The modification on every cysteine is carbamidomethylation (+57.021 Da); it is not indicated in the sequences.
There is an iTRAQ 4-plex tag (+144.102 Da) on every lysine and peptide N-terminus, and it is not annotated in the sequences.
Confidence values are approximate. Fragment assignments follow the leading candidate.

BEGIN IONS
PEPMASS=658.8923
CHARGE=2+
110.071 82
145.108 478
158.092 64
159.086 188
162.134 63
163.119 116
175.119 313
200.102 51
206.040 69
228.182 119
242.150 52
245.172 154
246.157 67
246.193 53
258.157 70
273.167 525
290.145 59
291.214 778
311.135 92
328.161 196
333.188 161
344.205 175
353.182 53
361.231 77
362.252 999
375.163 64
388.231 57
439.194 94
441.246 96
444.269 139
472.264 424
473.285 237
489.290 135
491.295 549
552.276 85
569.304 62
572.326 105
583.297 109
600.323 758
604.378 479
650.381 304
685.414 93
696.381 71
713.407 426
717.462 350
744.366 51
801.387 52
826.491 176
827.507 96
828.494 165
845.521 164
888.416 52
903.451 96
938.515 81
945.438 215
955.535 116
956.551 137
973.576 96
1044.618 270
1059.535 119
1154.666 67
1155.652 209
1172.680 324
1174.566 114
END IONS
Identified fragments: 145.108 (whole tag), 200.102 (int(AQ)), 242.150 (int(QL)), 245.172 (a1+), 273.167 (b1+), 291.214 (y1+), 328.161 (int(AQQ)), 344.205 (b2+), 362.252 (y2+), 441.246 (int(AQQL)), 444.269 (a3+), 472.264 (b3+), 473.285 (y3-H2O+), 491.295 (y3+), 572.326 (a4+), 583.297 (b4-NH3+), 600.323 (b4+), 604.378 (y4+), 650.381 (prec-NH3++), 685.414 (a5+), 696.381 (b5-NH3+), 713.407 (b5+), 717.462 (y5+), 826.491 (b6+), 827.507 (y6-H2O+), 828.494 (y6-NH3+), 845.521 (y6+), 938.515 (b7-NH3+), 955.535 (b7+), 956.551 (y7-NH3+), 973.576 (y7+), 1044.618 (y8+)
Peptide: QAQQLIEAK, probability 0.99
Elemental formula: C52[13C]6H101N15[15N]2O17
Calculated monoisotopic mass: 1315.7703 Da
Mass error: -0.2 ppm
Protein: Coiled-coil domain-containing protein 183 (Ccdc183, A2AJB1)
Protein positions: 517-525
Neutral mass: 1315.770 Da
Order taken from the database: none

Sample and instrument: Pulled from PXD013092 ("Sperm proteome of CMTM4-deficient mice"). The sample is from Mus musculus. Conditions of this sample: material: sperm; itraq mix: Cmtm4 knockout and wild type. Protease for the digest: trypsin. The instrument was Q Exactive.